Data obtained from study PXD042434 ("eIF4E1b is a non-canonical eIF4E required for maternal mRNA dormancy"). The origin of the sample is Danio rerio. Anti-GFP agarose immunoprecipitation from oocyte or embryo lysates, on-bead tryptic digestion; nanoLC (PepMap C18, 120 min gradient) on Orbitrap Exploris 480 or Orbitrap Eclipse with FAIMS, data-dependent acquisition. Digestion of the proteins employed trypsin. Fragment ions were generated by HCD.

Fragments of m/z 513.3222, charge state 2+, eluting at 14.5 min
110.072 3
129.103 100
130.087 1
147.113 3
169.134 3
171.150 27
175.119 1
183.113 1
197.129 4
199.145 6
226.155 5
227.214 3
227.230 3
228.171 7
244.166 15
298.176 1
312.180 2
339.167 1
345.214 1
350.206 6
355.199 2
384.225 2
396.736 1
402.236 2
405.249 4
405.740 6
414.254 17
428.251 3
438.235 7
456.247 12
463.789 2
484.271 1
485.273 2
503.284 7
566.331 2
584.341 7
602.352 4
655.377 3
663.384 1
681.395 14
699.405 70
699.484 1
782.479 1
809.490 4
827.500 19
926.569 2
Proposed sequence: VVKPVTGTPK (confidence 0.99)
Formula: C47H84N12O13
Calculated mass: 1024.6281 Da
Precursor error: +1.7 ppm
Intensity explained: 91%
Cleavages seen: 9 of 9
Protein match: Nucleolar and coiled-body phosphoprotein 1 isoform X2 (nolc1, A0AB32T3A9)
Residues: 183-192
Taxon: Danio rerio
Precursor neutral mass: 1024.630 Da
Fragment ions:
110.072 3 unknown
129.103 100 y1-H2O
130.087 1 y1-NH3
147.113 3 y1
169.134 3 internal PV-CO
171.150 27 a2
175.119 1 unknown
183.113 1 unknown
197.129 4 internal PV
199.145 6 b2
226.155 5 y2-H2O
227.214 3 unknown
227.230 3 unknown
228.171 7 internal VK
244.166 15 y2
298.176 1 internal PVT
312.180 2 unknown
339.167 1 unknown
345.214 1 y3
350.206 6 y7²⁺
355.199 2 internal PVTG
384.225 2 y4-H2O
396.736 1 unknown
402.236 2 y4
405.249 4 y8-H2O²⁺
405.740 6 y8-NH3²⁺
414.254 17 y8²⁺
428.251 3 unknown
438.235 7 unknown
456.247 12 internal PVTGT
463.789 2 y9²⁺
484.271 1 unknown
485.273 2 y5-H2O
503.284 7 y5
566.331 2 unknown
584.341 7 y6-H2O
602.352 4 y6
655.377 3 unknown
663.384 1 unknown
681.395 14 y7-H2O
699.405 70 y7
699.484 1 unknown
782.479 1 b8
809.490 4 y8-H2O
827.500 19 y8
926.569 2 y9